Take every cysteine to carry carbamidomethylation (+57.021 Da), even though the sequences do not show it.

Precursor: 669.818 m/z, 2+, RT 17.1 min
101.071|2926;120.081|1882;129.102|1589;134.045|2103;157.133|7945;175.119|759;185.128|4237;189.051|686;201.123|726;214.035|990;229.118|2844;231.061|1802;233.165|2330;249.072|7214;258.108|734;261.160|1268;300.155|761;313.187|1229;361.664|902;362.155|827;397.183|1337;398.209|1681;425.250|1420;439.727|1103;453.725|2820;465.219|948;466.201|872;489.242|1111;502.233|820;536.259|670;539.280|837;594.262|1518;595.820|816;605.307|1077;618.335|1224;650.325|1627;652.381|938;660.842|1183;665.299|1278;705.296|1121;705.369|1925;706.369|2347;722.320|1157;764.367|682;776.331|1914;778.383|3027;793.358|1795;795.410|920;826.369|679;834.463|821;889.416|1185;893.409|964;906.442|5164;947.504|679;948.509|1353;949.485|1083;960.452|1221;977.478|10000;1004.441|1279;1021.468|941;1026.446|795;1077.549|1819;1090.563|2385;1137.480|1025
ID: ALQEAHQQALDD (confidence 0.99)
Explained intensity: 59%
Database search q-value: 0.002
Observed mass: 1337.621 Da
Matched peaks: 977.478 (b9) | 157.133 (a2) | 249.072 (y2) | 906.442 (b8) | 185.128 (b2) | 778.383 (b7) | 101.071 (immonium Q) | 229.118 (internal LD) | 453.725 (b8^2+) | 1090.563 (b10) | 134.045 (y1) | 231.061 (y2-H2O) | 650.325 (b6) | 313.187 (b3) | 960.452 (b9-NH3) | 889.416 (b8-NH3) | 489.242 (b9^2+) | 949.485 (a9) | 1137.480 (y10-NH3) | 465.219 (internal AHQQ) | 466.201 (internal QEAH) | 362.155 (y3) | 1026.446 (y9) | 300.155 (internal ALD) | 258.108 (internal QE) | 201.123 (internal LD-CO) | 826.369 (y7)

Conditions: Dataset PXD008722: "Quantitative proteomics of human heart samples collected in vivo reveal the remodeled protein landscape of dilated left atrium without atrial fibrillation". The biological source of the sample is Homo sapiens. Conditions of this sample: material: right atrium biopsy; clinical group: mitral valve regurgitation; fraction: 6. Digestion was done with trypsin. Run on Q Exactive, fragmented with HCD.